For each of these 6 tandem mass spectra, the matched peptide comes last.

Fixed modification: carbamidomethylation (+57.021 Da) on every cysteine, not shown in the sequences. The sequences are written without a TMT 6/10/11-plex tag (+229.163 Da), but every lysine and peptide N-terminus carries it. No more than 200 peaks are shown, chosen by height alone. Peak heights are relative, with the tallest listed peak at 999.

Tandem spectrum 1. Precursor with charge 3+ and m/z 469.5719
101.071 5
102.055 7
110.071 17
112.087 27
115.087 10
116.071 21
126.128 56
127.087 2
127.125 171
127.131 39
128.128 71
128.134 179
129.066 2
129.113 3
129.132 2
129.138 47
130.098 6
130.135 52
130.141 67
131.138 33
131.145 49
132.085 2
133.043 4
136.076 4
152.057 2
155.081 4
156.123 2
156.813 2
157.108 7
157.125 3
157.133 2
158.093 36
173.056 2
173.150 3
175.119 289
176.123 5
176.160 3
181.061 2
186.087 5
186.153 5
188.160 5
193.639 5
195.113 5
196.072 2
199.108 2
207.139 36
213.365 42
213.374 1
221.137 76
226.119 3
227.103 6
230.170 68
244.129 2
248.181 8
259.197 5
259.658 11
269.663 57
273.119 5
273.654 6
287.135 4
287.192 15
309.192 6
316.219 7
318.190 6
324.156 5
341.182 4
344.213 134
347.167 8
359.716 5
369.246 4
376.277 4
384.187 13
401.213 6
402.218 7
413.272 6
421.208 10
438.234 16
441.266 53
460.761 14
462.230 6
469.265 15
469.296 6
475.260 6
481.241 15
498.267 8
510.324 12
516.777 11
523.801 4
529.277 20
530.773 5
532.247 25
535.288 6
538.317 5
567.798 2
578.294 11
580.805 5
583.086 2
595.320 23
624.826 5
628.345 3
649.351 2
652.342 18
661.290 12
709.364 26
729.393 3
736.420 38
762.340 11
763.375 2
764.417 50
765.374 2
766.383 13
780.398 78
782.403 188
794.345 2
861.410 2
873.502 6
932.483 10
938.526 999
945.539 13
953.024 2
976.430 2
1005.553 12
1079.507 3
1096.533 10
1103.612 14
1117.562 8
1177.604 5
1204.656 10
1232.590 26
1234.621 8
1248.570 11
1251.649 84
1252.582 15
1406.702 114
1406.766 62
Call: RCVTEGQGDR (0.99)
Formula: C52[13C]4H96N19[15N]O20S
Theoretical neutral mass: 1405.6935 Da
Neutral mass: 1405.694 Da
Order taken from the database: none
Annotation:
ion	m/z
y1	175.119
y3	347.167
y5	532.247
y6	661.290
y7	762.340
y8	861.410
b1^2	193.639
b2^2	273.654
b5^2	438.234
b6	932.483
b7^2	530.773
b8	1117.562
b9	1232.590
y1-H2O	157.108
y1-NH3	158.093
y2-NH3	273.119
b2-NH3	529.277
b3-NH3	628.345
b4-NH3	729.393
p	1406.702
imm. Q	101.071
imm. E	102.055
imm. R-NH3	112.087
imm. R	129.113
imm. C(cam)	133.043
intact tag	230.170
reporter	126.128
reporter	127.125
reporter	127.131
reporter	128.128
reporter	128.134
reporter	129.132
reporter	129.138
reporter	130.135
reporter	130.141
reporter	131.138
reporter	131.145
y1+i	176.123

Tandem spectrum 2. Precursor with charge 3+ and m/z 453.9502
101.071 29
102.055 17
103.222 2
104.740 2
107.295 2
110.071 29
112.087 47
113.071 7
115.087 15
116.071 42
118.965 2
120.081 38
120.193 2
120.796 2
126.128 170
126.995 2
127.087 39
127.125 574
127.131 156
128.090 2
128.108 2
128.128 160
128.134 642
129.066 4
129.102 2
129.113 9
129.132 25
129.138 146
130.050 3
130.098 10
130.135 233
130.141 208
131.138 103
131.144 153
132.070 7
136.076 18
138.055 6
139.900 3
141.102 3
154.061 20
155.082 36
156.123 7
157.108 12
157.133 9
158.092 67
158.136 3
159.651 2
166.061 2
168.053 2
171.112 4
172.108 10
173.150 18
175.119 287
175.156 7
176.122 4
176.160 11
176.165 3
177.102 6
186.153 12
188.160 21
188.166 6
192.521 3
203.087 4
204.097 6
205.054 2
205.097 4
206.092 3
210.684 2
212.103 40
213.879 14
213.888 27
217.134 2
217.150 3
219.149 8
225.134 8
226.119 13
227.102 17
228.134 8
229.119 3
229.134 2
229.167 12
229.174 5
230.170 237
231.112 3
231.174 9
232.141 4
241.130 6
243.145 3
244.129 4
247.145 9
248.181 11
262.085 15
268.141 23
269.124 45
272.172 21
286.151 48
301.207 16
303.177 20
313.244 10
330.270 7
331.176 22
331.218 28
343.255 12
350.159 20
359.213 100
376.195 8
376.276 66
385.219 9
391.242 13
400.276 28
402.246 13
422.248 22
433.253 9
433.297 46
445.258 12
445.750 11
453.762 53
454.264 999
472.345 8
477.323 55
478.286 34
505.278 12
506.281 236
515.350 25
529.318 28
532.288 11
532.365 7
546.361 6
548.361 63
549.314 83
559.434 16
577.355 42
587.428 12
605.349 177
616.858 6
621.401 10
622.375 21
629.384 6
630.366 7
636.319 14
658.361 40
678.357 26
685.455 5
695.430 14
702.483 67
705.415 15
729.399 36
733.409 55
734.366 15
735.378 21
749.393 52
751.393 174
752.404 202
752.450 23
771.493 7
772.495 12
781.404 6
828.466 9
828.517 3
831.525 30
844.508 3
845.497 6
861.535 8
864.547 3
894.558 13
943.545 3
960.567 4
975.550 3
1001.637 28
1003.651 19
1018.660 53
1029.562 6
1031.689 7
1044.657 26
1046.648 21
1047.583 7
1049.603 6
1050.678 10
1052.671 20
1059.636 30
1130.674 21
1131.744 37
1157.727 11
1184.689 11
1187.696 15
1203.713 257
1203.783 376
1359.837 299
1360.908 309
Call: AVEEAVKR (0.90)
Formula: C54[13C]8H108N14[15N]2O17
Theoretical neutral mass: 1358.8287 Da
Neutral mass: 1358.829 Da
Order taken from the database: none
Annotation:
ion	m/z
y1	175.119
y4	702.483
y5	831.525
y6	960.567
y7	1059.636
b1	301.207
b2	400.276
b3	529.318
b4	658.361
b5	729.399
b6	828.466
y1-H2O	157.108
y1-NH3	158.092
y2-NH3	515.350
y4-NH3	685.455
y6-NH3	943.545
a4	630.366
p	1359.837
imm. E	102.055
imm. R-NH3	112.087
imm. R	129.113
intact tag	230.170
reporter	126.128
reporter	127.125
reporter	127.131
reporter	128.128
reporter	128.134
reporter	129.132
reporter	129.138
reporter	130.135
reporter	130.141
reporter	131.138
reporter	131.144
y1+i	176.122
intact tag+i	231.174

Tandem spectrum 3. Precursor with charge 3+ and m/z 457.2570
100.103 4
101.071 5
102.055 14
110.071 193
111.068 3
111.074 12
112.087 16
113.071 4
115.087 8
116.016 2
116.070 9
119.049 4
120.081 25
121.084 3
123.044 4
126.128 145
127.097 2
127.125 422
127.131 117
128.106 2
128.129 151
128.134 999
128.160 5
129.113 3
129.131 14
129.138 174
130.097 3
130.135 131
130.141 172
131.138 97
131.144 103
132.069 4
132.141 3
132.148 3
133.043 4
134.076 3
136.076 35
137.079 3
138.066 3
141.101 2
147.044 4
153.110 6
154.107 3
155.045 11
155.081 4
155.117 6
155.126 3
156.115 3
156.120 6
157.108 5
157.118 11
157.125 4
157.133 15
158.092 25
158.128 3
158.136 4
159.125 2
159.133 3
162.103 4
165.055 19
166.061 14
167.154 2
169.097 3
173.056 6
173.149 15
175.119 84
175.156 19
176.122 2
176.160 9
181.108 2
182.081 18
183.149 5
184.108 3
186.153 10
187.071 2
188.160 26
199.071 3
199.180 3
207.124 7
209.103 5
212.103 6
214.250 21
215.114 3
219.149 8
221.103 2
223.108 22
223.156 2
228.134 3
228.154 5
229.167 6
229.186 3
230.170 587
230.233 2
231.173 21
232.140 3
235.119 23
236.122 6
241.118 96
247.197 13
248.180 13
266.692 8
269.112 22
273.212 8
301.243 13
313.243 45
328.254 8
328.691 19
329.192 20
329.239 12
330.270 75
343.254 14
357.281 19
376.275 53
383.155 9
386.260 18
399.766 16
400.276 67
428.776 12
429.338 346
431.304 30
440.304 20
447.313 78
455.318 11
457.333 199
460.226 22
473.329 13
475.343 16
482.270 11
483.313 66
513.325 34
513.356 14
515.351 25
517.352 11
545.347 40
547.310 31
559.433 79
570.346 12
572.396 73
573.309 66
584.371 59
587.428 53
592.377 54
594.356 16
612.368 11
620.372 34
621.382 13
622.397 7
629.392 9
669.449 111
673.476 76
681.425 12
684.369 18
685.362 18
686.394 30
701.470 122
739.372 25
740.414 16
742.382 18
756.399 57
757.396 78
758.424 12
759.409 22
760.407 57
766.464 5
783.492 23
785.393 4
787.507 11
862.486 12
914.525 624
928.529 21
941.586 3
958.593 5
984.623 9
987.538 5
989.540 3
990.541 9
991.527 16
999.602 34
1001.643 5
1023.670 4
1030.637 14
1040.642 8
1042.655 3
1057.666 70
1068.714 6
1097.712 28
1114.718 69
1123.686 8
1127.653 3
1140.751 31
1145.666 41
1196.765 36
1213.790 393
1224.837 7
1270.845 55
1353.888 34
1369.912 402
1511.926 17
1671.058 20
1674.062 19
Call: VAM(+15.99)HILNNGR (0.90)
Formula: C55[13C]4H101N18[15N]O16S
Theoretical neutral mass: 1368.7499 Da
Neutral mass: 1368.749 Da
Order taken from the database: none
Annotation:
ion	m/z
y1	175.119
y2	232.140
y4	460.226
y5	573.309
y6	686.394
b1	329.239
b2	400.276
b3	547.310
b4	684.369
y1-H2O	157.108
y1-NH3	158.092
y2-NH3	215.114
b3-CH4SO	483.313
b4-CH4SO	620.372
a1	301.243
imm. H	110.071
imm. R-NH3	112.087
imm. R	129.113
intact tag	230.170
reporter	126.128
reporter	127.125
reporter	127.131
reporter	128.129
reporter	128.134
reporter	129.131
reporter	129.138
reporter	130.135
reporter	130.141
reporter	131.138
reporter	131.144
imm. H+i	111.074
reporter+i	132.141
reporter+i	132.148
y1+i	176.122
intact tag+i	231.173

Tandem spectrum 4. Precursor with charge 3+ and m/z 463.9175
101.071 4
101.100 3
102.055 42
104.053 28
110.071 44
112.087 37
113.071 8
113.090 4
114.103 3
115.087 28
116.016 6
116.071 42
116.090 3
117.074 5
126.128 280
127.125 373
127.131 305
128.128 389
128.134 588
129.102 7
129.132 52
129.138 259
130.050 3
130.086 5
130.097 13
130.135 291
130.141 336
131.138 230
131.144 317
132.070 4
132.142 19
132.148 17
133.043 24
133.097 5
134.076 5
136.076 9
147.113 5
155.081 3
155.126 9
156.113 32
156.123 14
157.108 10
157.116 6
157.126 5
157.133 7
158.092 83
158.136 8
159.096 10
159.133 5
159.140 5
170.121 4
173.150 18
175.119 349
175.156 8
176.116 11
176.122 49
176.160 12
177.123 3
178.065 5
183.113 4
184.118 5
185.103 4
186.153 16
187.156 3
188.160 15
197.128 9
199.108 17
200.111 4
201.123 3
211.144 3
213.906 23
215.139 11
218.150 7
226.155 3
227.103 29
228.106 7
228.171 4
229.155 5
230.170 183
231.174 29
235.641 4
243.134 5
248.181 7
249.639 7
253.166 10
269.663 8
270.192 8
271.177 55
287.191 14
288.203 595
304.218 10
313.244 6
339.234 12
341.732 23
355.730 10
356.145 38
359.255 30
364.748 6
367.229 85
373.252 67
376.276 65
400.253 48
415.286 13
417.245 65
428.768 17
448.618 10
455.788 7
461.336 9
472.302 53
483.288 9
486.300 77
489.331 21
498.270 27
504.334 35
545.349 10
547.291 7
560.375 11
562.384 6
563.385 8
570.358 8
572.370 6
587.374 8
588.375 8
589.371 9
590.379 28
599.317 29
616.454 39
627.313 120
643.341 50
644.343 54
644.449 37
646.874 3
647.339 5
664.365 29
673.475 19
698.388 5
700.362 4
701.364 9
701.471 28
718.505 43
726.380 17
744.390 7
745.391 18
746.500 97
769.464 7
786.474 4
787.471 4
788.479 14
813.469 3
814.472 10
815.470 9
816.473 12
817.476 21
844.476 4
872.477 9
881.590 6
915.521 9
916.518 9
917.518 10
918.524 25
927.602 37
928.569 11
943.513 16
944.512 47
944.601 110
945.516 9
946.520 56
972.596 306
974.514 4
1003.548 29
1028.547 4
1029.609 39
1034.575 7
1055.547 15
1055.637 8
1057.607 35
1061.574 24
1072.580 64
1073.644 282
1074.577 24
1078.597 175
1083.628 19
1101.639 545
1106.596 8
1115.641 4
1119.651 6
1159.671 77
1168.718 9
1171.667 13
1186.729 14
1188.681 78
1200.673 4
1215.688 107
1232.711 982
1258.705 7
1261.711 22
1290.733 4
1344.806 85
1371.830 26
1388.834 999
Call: HMEVCQK (0.90)
Formula: C53[13C]8H102N14[15N]2O16S2
Theoretical neutral mass: 1388.7310 Da
Neutral mass: 1388.731 Da
Order taken from the database: none
Annotation:
ion	m/z
y1	376.276
y2	504.334
y3	664.365
b1	367.229
b1^2	184.118
b2	498.270
b2^2	249.639
b3	627.313
b4	726.380
y3-NH3	647.339
a1	339.234
a3	599.317
a4	698.388
imm. Q	101.071
imm. E	102.055
imm. M	104.053
imm. H	110.071
imm. C(cam)	133.043
intact tag	230.170
reporter	126.128
reporter	127.125
reporter	127.131
reporter	128.128
reporter	128.134
reporter	129.132
reporter	129.138
reporter	130.135
reporter	130.141
reporter	131.138
reporter	131.144
reporter+i	132.142
reporter+i	132.148
intact tag+i	231.174

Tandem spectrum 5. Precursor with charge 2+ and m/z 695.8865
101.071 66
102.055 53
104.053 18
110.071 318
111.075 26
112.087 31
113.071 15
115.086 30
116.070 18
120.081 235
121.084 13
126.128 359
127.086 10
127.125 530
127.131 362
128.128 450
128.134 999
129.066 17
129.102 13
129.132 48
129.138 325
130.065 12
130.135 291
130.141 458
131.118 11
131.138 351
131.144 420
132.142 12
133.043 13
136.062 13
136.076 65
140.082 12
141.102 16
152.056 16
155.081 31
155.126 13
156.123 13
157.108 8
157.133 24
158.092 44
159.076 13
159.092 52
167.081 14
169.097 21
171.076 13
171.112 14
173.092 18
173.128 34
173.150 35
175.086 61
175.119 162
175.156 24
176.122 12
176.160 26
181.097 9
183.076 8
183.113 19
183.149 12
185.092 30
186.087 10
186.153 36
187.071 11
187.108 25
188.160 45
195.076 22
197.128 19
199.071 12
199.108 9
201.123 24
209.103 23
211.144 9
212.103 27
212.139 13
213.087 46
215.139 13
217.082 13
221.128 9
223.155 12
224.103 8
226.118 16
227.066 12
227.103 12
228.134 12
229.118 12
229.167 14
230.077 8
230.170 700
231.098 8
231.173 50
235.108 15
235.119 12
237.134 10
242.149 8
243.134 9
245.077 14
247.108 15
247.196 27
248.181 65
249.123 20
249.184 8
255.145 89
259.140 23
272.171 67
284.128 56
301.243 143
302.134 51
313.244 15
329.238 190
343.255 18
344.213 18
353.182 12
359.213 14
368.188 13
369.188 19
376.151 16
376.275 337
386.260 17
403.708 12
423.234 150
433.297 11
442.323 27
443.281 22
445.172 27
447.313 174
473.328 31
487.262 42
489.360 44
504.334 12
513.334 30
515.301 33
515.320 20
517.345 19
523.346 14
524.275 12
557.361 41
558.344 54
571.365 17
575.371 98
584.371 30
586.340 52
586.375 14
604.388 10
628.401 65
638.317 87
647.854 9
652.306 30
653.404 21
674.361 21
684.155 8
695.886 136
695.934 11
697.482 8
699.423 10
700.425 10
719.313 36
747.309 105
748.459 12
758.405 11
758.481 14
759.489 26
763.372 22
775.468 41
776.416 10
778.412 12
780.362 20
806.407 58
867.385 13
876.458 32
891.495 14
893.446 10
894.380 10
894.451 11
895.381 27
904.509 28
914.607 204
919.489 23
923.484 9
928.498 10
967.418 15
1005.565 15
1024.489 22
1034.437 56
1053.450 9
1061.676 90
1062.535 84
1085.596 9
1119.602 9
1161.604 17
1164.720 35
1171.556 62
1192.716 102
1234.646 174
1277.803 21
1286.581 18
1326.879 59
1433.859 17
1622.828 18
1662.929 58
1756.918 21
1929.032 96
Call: VWLFETNPR (0.99)
Formula: C63[13C]4H100N15[15N]O16
Theoretical neutral mass: 1389.7608 Da
Neutral mass: 1389.758 Da
Order taken from the database: none
Annotation:
ion	m/z
y1	175.119
y2	272.171
y4	487.262
y6	763.372
y7	876.458
y8	1062.535
b1	329.238
b2	515.320
b3	628.401
b4	775.468
b5	904.509
b6	1005.565
b7	1119.602
y1-H2O	157.108
y1-NH3	158.092
y2-NH3	255.145
y3-NH3	369.188
a1	301.243
p^2	695.886
imm. E	102.055
imm. R-NH3	112.087
imm. F	120.081
imm. W	159.092
intact tag	230.170
reporter	126.128
reporter	127.125
reporter	127.131
reporter	128.128
reporter	128.134
reporter	129.132
reporter	129.138
reporter	130.135
reporter	130.141
reporter	131.138
reporter	131.144
imm. F+i	121.084
reporter+i	132.142
y1+i	176.122
intact tag+i	231.173

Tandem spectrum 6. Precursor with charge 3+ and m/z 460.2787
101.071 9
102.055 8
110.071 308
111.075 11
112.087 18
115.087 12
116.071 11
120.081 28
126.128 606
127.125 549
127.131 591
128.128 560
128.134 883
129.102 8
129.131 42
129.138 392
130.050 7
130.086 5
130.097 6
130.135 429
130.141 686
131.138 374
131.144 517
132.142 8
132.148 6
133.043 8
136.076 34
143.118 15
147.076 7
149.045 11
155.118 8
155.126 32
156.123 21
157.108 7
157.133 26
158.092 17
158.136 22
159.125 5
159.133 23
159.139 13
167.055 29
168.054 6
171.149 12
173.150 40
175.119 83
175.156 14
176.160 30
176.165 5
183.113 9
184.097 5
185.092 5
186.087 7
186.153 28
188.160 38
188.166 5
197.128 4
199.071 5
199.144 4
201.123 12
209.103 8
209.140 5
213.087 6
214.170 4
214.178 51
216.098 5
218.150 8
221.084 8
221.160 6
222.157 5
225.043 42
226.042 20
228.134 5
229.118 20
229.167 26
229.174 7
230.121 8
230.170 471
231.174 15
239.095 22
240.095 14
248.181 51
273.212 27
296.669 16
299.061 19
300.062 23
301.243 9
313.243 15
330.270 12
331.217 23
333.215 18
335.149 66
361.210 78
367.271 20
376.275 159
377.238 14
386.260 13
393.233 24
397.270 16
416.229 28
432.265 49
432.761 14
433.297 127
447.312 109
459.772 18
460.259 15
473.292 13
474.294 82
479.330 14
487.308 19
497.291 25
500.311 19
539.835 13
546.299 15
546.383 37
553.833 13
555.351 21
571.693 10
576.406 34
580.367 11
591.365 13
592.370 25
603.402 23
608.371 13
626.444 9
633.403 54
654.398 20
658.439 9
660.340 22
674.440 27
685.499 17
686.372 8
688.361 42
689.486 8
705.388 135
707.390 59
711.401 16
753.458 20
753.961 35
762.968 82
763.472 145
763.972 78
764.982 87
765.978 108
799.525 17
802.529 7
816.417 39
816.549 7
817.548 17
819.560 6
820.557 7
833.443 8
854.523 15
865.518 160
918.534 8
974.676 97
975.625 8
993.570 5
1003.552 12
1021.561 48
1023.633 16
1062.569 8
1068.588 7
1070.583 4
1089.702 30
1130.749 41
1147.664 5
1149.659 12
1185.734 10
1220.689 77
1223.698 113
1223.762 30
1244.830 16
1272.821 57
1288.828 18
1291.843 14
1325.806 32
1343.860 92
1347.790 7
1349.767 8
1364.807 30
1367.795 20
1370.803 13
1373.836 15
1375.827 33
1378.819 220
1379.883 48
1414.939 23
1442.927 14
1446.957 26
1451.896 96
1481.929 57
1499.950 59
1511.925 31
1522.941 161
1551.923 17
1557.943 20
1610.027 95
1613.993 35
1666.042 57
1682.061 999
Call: FRGDAGLGK (0.90)
Formula: C56[13C]8H105N15[15N]2O16
Theoretical neutral mass: 1377.8134 Da
Neutral mass: 1377.814 Da
Order taken from the database: R2-D4
Annotation:
ion	m/z
y1	376.275
y2	433.297
y3	546.383
y4	603.402
y5	674.440
b1	377.238
b4	705.388
b6	833.443
b8	1003.552
b4-NH3	688.361
b6-NH3	816.417
p	1378.819
imm. R-NH3	112.087
imm. F	120.081
intact tag	230.170
reporter	126.128
reporter	127.125
reporter	127.131
reporter	128.128
reporter	128.134
reporter	129.131
reporter	129.138
reporter	130.135
reporter	130.141
reporter	131.138
reporter	131.144
reporter+i	132.142
reporter+i	132.148
intact tag+i	231.174

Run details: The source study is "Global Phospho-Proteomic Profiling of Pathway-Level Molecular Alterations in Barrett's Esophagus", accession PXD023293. Sample: Homo sapiens. Cleaved with trypsin. Measurements were performed with Q Exactive HF-X as the instrument. Fragments with a clear isotope pattern were recalculated as singly charged ions.